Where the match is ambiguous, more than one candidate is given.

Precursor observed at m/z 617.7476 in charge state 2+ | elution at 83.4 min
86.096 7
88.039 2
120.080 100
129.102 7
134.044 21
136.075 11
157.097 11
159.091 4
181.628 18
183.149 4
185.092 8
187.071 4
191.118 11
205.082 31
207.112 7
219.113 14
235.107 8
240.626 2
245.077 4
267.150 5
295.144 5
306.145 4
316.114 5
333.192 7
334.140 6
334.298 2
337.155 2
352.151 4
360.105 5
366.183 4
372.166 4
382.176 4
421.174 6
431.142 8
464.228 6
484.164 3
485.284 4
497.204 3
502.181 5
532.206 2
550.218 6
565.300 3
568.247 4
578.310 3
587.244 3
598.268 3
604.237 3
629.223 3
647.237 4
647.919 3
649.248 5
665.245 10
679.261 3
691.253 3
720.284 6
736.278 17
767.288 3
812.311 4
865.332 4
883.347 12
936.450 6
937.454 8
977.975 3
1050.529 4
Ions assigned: {"y1": 134.044, "y2": 205.082, "y3": 352.151, "b2": 235.107, "b3": 306.145, "b4": 421.174, "b5": 550.218, "b6": 665.245, "b7": 736.278, "b8": 883.347, "y2-H2O": 187.071, "y3-H2O": 334.140, "b5-H2O": 532.206, "b6-H2O": 647.237, "b8-H2O": 865.332, "a2": 207.112, "AF-CO internal": 191.118, "AF internal": 219.113, "DE internal": 245.077, "FF-CO internal": 267.150, "FF internal": 295.144, "ADE internal": 316.114, "DED internal": 360.105, "AFF internal": 366.183, "ADED internal": 431.142, "imm(D)": 88.039, "imm(F)": 120.080, "imm(Y)": 136.075}
Likeliest peptide: YAADEDAFFAD, 99%
Formula: C56H71N11O21 | Calculated monoisotopic mass: 1233.4826 Da | Precursor mass error: -1.6 ppm | Backbone bonds with an ion: 9 of 10 | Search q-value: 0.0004 | Peptide ends: one end was not made by the enzyme | Order taken from the database: Y1-A2

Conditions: Species: Arabidopsis thaliana. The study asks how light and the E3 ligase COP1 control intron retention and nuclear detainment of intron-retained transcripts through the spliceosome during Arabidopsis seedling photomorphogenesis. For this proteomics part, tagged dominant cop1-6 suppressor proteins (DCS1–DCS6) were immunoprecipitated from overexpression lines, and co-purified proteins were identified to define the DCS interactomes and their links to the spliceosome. enzyme=trypsin. Mass spectrometer Orbitrap Fusion, fragmentation HCD.